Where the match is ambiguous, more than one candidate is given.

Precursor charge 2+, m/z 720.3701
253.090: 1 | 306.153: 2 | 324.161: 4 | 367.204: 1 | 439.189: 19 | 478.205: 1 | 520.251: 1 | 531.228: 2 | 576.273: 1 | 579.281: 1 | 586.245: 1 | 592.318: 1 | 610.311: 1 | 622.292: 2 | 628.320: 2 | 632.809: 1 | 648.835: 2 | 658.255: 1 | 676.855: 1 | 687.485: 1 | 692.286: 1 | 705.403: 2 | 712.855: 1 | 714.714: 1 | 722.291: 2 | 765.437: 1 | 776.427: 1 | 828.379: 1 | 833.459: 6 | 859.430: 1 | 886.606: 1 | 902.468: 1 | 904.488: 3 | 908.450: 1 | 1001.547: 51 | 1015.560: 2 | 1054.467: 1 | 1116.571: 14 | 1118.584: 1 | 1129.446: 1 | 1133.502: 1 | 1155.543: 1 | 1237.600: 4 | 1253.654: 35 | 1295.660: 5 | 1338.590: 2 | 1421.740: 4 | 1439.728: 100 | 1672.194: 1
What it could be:
- SVHDPAGALQAAFR	very high, 99%
Modifications: none
Chemical formula: C63H98N20O19
Monoisotopic mass: 1438.7317 Da
Mass error: -4.2 ppm
Explained intensity: 81%
Backbone bonds with an ion: 9 of 13
Protein: Tapasin (TAPBP, O15533)
Species: Homo sapiens
Neutral mass: 1438.726 Da
Residues the ladder does not order: Q10-R14
Marked peaks:
253.090: 1 [HD internal] | 306.153: 2 [b3-H2O] | 324.161: 4 [b3] | 367.204: 1 [?] | 439.189: 19 [b4] | 478.205: 1 [?] | 520.251: 1 [?] | 531.228: 2 [?] | 576.273: 1 [?] | 579.281: 1 [?] | 586.245: 1 [?] | 592.318: 1 [y5] | 610.311: 1 [?] | 622.292: 2 [?] | 628.320: 2 [?] | 632.809: 1 [?] | 648.835: 2 [?] | 658.255: 1 [?] | 676.855: 1 [y13^2] | 687.485: 1 [?] | 692.286: 1 [?] | 705.403: 2 [y6] | 712.855: 1 [?] | 714.714: 1 [?] | 722.291: 2 [?] | 765.437: 1 [?] | 776.427: 1 [y7] | 828.379: 1 [?] | 833.459: 6 [y8] | 859.430: 1 [?] | 886.606: 1 [?] | 902.468: 1 [?] | 904.488: 3 [y9] | 908.450: 1 [?] | 1001.547: 51 [y10] | 1015.560: 2 [?] | 1054.467: 1 [?] | 1116.571: 14 [y11] | 1118.584: 1 [?] | 1129.446: 1 [?] | 1133.502: 1 [?] | 1155.543: 1 [?] | 1237.600: 4 [?] | 1253.654: 35 [y12] | 1295.660: 5 [?] | 1338.590: 2 [?] | 1421.740: 4 [?] | 1439.728: 100 [parent] | 1672.194: 1 [?]

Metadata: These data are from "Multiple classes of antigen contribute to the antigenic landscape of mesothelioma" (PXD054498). Organism: Homo sapiens. Sample details: material: pleural effusion cells; clinical group: epithelioid malignant pleural mesothelioma; extract: HLA class I peptides (W6/32 immunoprecipitation). The workflow contained no protease digestion step. The instrument was Bruker Daltonics timsTOF series.